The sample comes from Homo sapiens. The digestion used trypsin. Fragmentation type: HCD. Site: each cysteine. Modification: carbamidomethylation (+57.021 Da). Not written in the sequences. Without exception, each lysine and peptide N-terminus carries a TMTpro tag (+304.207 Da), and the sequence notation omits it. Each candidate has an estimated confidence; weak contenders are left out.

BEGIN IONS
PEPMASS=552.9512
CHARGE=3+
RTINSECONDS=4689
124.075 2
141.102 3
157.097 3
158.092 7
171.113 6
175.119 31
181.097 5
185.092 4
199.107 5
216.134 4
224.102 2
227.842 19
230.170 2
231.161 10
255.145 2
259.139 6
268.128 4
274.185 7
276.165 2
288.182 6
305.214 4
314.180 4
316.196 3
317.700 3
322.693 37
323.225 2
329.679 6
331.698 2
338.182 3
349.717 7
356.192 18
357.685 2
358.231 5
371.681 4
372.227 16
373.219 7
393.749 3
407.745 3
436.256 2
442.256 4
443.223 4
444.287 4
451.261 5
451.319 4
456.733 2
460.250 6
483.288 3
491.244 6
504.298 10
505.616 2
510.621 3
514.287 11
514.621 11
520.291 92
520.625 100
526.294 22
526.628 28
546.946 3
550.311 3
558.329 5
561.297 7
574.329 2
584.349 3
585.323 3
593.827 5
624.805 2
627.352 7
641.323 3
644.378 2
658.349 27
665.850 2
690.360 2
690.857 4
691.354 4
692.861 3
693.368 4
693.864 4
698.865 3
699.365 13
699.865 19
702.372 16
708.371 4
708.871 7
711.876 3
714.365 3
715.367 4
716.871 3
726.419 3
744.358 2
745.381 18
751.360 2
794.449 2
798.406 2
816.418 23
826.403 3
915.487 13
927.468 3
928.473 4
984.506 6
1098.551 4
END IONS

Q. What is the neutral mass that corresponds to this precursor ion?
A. 1655.832 Da, calculated as (m/z − 1.00728) × 3.

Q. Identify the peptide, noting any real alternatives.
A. RNS(+79.97)VASPTSPTR
Chance of being right: 99%

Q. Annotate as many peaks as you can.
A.
ion	m/z
SP-CO internal	157.097
y1-NH3	158.092
VA internal	171.113
y1	175.119
PT-H2O internal	181.097
SP internal	185.092
PT internal	199.107
b1^2	231.161
y2-NH3	259.139
y2	276.165
b2^2	288.182
intact tag	305.214
b3-H3PO4^2	322.693
y6^2	329.679
y3-NH3	356.192
b3^2	371.681
b4-H3PO4^2	372.227
y3	373.219
b5-H3PO4^2	407.745
y4-NH3	443.223
b6-H3PO4^2	451.261
b5^2	456.733
y4	460.250
b6-H2O^2	491.244
prec-H3PO4^3	520.291
prec-H3PO4^3 isotope	520.625
prec-H2O^3	546.946
b8-H3PO4^2	550.311
b2-NH3	558.329
y5	561.297
b9-H3PO4^2	593.827
y6-NH3	641.323
b3-H3PO4	644.378
y6	658.349
a3	714.365
y7	745.381
y8-H2O	798.406
y8	816.418
y9	915.487
y10-H3PO4	984.506
y11-H3PO4	1098.551